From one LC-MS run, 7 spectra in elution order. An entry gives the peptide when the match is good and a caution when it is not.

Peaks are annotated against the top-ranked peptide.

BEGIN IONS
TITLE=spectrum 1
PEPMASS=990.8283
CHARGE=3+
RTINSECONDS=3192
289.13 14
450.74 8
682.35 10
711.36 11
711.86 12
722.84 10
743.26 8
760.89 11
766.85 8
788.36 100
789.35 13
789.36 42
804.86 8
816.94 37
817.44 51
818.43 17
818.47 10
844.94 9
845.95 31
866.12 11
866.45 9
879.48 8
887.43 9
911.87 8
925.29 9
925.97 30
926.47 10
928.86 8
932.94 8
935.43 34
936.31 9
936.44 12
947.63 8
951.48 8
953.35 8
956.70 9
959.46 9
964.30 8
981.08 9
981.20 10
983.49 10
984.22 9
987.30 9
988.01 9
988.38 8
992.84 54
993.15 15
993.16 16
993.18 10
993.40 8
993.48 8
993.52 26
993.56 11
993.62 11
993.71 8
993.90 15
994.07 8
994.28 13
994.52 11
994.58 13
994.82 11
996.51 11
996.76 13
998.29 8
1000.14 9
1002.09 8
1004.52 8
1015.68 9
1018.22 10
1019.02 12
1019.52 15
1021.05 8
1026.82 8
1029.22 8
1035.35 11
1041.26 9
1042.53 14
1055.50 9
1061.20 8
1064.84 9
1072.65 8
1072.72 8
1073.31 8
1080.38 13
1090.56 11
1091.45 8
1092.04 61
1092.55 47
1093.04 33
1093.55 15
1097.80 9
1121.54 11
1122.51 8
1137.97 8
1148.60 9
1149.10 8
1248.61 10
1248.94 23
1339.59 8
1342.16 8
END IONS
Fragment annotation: 289.13 [y2] | 788.36 [y6] | 935.43 [y7] | 1121.54 [y8] | 926.47 [y15 2+] | 682.35 [b12 2+] | 817.44 [b15 2+] | 845.95 [b16 2+] | 1092.04 [b19 2+] | 932.94 [b24 3+] | 766.85 [y12-H2O 2+] | 760.89 [b14 2+ or b20 3+] | 789.35 [y6 M+1] | 936.31 [y7 M+1] | 1122.51 [y8 M+1]
Top hit: VAQ[Deamidated]VIHGRWAMLGVLGC[Carbamidomethyl]WFPEC[Carbamidomethyl]INR - toss-up
Precursor neutral mass: 2969.463 Da

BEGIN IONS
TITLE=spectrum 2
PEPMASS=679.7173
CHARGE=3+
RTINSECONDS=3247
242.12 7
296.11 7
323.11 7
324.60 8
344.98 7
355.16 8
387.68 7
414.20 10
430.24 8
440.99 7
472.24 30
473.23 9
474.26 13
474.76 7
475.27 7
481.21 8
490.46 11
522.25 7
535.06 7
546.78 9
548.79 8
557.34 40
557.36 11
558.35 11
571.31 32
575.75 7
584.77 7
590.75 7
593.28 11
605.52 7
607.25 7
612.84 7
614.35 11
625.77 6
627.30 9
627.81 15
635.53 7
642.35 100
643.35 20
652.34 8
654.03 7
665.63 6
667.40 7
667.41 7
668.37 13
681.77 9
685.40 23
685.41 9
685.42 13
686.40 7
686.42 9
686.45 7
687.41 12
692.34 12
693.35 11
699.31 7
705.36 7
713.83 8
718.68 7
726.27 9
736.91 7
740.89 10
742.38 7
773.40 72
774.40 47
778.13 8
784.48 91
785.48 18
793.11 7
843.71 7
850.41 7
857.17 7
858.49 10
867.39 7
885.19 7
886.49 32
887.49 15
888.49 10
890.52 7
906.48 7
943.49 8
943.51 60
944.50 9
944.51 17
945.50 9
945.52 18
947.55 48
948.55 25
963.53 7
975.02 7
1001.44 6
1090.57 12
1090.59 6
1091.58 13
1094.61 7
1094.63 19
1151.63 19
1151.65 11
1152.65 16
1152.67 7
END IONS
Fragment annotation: 557.34 [y5] | 685.40 [y6] | 784.48 [y7] | 947.55 [y8] | 474.26 [y8 2+] | 1094.63 [y9] | 1151.63 [y10] | 571.31 [b5] | 642.35 [b6] | 773.40 [b7] | 886.49 [b8] | 943.51 [b9] | 1090.57 [b10] | 627.81 [b11 2+] | 740.89 [b13 2+] | 667.40 [y6-H2O] | 242.12 [a2] | 614.35 [a6] | 858.49 [a8] | 472.24 [b4 or b9 2+] | 643.35 [b6 M+1] | 785.48 [y7 M+1] | 887.49 [b8 M+1] | 944.50 [b9 M+1] | 948.55 [y8 M+1]
Top hit: RLAMVAMLGFYVQPLVTK - near certain
Bonds covered: 9 of 17
Precursor neutral mass: 2036.130 Da

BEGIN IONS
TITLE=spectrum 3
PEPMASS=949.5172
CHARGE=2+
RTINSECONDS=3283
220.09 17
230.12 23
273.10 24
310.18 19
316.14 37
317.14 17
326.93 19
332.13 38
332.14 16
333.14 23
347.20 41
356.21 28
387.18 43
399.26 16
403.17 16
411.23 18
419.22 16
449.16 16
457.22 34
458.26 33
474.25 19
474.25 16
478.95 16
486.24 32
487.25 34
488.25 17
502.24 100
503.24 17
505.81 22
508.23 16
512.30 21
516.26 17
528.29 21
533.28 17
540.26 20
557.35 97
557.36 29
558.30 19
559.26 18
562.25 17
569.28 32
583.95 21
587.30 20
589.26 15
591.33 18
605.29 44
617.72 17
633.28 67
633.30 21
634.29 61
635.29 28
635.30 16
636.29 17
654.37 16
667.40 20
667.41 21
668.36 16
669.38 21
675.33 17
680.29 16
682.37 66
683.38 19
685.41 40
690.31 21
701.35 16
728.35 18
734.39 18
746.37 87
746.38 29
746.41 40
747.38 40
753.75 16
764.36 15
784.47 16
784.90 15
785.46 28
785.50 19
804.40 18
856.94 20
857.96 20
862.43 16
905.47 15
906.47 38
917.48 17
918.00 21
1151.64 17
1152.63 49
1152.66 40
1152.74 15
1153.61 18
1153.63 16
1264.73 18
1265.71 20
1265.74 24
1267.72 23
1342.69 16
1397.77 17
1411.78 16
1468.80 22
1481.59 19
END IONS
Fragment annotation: 347.20 [y3] | 557.35 [y5] | 685.41 [y6] | 784.47 [y7] | 1151.64 [y10] | 1264.73 [y11] | 856.94 [y15 2+] | 332.13 [b3] | 502.24 [b5] | 633.28 [b6] | 746.37 [b7] | 230.12 [y2-H2O] | 667.41 [y6-H2O] | 728.35 [b7-H2O] | 785.46 [b8-H2O] | 403.17 [a4] | 605.29 [a6] | 474.25 [a5 or y8 2+] | 503.24 [b5 M+1]
Top hit: LAM[Oxidation]VAMLGFYVQPLVTK selected as M+1 - likely
Precursor neutral mass: 1897.020 Da (M+1 peak)

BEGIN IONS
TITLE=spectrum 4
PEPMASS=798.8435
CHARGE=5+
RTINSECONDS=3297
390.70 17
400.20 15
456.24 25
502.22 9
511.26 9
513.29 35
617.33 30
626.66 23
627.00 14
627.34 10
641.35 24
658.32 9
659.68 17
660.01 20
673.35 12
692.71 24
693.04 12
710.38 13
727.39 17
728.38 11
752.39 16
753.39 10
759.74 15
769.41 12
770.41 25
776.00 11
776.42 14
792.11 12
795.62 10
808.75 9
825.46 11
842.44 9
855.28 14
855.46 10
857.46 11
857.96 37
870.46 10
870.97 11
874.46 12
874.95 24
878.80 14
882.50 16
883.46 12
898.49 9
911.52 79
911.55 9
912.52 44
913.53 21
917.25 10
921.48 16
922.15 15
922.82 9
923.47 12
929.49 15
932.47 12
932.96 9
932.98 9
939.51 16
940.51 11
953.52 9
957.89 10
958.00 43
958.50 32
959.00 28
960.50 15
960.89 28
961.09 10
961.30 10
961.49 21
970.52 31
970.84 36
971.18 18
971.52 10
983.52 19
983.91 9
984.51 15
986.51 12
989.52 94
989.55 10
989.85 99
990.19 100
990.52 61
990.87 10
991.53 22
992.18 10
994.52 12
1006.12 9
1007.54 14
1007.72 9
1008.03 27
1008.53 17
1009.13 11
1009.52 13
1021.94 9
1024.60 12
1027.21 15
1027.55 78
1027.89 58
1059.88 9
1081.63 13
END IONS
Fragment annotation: 641.35 [y5] | 769.41 [y6] | 882.50 [y7] | 958.00 [y18 2+] | 1007.72 [y19 2+] | 970.84 [y26 3+] | 989.85 [y27 3+] | 1027.55 [y28 3+] | 727.39 [b7] | 911.52 [b9] | 1024.60 [b10] | 1081.63 [b11] | 710.38 [b7-NH3] | 513.29 [y4 or b5] | 752.39 [y6-NH3 or y13 2+]
Top hit: N[Deamidated]GRLALTALLGFEVQRHVVGGSPLANLADHLQQPLQR - very likely
Bonds covered: 9 of 36
Precursor neutral mass: 3989.181 Da

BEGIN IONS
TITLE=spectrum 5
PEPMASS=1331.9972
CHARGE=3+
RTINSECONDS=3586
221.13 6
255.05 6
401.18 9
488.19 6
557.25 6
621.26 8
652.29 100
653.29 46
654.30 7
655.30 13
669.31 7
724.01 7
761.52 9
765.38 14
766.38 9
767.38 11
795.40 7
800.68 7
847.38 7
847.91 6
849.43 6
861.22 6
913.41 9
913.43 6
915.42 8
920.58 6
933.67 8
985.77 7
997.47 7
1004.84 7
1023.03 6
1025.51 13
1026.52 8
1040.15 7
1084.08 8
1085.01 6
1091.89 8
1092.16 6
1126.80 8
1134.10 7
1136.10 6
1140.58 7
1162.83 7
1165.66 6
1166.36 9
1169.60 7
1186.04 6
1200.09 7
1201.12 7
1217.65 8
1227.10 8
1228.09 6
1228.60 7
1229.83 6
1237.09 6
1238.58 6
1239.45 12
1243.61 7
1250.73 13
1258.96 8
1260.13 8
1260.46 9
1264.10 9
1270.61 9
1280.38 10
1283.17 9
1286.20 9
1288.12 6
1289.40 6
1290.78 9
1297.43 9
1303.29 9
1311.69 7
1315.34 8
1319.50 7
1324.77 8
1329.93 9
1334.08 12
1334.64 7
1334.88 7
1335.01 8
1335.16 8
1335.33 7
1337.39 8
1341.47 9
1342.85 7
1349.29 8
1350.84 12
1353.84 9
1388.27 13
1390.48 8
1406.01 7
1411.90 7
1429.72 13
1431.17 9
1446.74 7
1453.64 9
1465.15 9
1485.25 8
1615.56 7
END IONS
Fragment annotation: none
Top hit: unknown
Precursor neutral mass: 3992.970 Da

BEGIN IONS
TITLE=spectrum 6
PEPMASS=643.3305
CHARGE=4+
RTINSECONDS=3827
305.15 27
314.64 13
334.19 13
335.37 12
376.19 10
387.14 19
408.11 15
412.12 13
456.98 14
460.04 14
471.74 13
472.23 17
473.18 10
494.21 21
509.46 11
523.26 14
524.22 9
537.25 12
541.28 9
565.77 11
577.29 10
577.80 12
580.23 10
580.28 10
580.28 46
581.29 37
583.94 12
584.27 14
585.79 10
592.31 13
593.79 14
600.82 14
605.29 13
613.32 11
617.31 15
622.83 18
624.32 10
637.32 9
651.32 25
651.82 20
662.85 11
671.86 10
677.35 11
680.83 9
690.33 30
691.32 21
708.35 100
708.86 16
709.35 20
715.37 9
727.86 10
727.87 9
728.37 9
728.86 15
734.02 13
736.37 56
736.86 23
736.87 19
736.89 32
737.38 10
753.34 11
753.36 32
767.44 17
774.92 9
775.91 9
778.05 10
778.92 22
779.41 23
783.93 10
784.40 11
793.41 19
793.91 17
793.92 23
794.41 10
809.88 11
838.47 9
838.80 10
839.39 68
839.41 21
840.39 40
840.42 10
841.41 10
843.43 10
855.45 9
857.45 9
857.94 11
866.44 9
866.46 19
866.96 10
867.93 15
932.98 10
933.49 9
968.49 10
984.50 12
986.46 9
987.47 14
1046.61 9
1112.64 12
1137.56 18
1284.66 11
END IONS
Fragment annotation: 305.15 [y3] | 376.19 [y4] | 523.26 [y5] | 580.28 [y6] | 708.35 [y7] | 839.39 [y8] | 986.46 [y9] | 472.23 [b4] | 585.79 [b11 2+] | 651.32 [b12 2+] | 736.37 [b14 2+] | 866.46 [b16 2+] | 690.33 [y7-H2O] | 968.49 [y9-H2O]
Top hit: EVKN[Deamidated]GRLAMLGMLGLFMQGFATGK - likely
Precursor neutral mass: 2569.293 Da

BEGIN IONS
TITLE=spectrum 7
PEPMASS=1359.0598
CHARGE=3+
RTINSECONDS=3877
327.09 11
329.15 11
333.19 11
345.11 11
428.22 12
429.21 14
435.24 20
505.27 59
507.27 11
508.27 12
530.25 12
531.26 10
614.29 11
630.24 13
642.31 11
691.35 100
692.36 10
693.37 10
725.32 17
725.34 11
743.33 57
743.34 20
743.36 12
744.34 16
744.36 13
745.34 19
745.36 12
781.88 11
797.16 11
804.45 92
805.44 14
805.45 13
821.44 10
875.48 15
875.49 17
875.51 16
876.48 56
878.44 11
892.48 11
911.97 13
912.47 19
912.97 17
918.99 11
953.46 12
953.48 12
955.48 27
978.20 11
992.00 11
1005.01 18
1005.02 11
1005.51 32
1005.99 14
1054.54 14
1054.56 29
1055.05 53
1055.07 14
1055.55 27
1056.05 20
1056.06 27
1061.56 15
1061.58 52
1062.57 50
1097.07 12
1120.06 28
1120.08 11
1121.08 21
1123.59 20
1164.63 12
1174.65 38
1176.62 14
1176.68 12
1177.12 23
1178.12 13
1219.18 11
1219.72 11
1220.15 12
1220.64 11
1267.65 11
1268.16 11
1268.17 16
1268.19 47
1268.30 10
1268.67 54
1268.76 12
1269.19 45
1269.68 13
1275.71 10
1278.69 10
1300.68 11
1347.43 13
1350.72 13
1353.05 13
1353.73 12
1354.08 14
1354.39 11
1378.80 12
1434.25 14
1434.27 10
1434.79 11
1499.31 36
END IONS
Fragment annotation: 333.19 [y3] | 505.27 [y5] | 691.35 [y6] | 804.45 [y7] | 875.49 [y8] | 1061.58 [y9] | 1174.65 [y10] | 1275.71 [y11] | 630.24 [b7] | 743.33 [b8] | 953.46 [b10] | 1123.59 [b12] | 911.97 [b18 2+] | 1005.51 [b19 2+] | 1055.05 [b20 2+] | 1120.06 [b21 2+] | 1176.62 [b22 2+] | 725.32 [b8-H2O or b15 2+] | 692.36 [y6 M+1] | 805.44 [y7 M+1]
Top hit: LN[Deamidated]GEGTGLPLGINDPILFWVMLTVFTTIWALWATSVK - likely
Precursor neutral mass: 4074.158 Da

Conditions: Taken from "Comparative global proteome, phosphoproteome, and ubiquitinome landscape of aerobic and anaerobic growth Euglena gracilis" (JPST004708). Sample source (organism): Euglena gracilis. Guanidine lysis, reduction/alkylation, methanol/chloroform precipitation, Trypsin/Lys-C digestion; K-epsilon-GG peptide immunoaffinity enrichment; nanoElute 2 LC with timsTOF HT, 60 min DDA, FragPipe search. Recorded for this sample: strain: NIES-48; material: cells; treatment: anaerobic (sealed, dark, no shaking, 2 days); medium: nitrogen-free modified Cramer-Myers medium pH 3.5; extract: K-epsilon-GG ubiquitin remnant peptide enrichment; method: timsTOF HT, 60 min gradient, DDA. The proteins had been digested by trypsin. MS2 resolution: low (0.5 m/z tolerance).